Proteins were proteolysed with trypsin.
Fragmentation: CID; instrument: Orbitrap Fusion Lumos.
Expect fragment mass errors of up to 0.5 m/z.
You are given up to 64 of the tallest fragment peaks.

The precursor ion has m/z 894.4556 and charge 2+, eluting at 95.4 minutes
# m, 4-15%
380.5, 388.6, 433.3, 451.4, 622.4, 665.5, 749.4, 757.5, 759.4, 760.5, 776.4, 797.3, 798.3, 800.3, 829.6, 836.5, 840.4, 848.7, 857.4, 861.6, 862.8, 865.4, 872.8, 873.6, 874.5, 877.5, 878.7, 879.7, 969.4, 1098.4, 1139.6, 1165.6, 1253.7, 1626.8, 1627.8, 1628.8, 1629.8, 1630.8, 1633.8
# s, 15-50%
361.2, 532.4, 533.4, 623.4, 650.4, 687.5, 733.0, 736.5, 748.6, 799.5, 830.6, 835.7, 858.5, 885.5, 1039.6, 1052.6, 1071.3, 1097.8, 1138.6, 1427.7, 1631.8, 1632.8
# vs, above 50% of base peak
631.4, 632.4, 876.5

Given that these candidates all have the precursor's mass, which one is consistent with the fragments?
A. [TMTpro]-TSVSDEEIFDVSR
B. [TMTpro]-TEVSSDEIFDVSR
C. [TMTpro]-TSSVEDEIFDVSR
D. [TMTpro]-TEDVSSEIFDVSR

Option: D; peptide: [TMTpro]-TEDVSSEIFDVSR. Matched fragment ions of the b and y series: 8 for A, 9 for B, 8 for C and 14 for D.

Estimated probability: 0.99
Peak identities: 361.2 y3, 623.4 y5, 736.5 y6, 865.4 y7, 433.3 y7++, 1039.6 y9, 1138.6 y10, 1253.7 y11, 650.4 b3, 749.4 b4, 1052.6 b7, 1165.6 b8, 1427.7 b10, 632.4 b3-H2O, 622.4 a3, 885.5 prec-H2O++, 1139.6 y10 isotope